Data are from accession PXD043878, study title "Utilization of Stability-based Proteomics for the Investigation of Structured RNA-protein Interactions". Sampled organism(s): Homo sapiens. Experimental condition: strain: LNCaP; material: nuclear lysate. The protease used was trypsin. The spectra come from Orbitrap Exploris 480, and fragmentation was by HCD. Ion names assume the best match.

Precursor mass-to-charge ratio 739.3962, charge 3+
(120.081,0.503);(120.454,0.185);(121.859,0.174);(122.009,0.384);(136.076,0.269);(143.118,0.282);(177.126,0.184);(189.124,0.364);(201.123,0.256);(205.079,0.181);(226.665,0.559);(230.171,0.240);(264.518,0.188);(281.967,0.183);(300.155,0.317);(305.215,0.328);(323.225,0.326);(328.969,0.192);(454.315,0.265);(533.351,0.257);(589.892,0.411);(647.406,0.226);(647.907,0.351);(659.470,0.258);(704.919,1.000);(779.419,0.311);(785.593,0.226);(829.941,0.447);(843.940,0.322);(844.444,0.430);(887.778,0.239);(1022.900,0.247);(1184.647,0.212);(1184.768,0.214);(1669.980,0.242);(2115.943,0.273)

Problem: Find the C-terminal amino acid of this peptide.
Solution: Leucine or isoleucine, i.e. L/I.

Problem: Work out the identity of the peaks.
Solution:
- y2 +GL, 189.124
- b3²⁺ +(tmtpro)-K(tmtpro)LG, 454.315
- b5²⁺ +GT, 533.351
- b6²⁺ +I, 589.892
- b7²⁺ +D, 647.406
- b8²⁺ +D, 704.919
- b9²⁺ +C(mmts), 779.419
- b10²⁺ +E, 843.940
- y3-H2O, 300.155
- tag ion, 305.215
- b7²⁺ 13C, 647.907
- b10²⁺ 13C, 844.444

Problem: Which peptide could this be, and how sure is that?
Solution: (tmtpro)-K(tmtpro)LGGTIDDC(mmts)ELVEGL
Assignment confidence: very high

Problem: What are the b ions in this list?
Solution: b3, b5, b6, b7, b8, b9 and b10.

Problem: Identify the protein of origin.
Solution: T-complex protein 1 subunit delta (CCT4, P50991), residues 213 to 227.

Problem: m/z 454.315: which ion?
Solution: That's b3²⁺ at m/z 454.315, in other words the first 3 residues (KLG), charge 2+.

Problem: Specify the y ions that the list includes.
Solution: y2.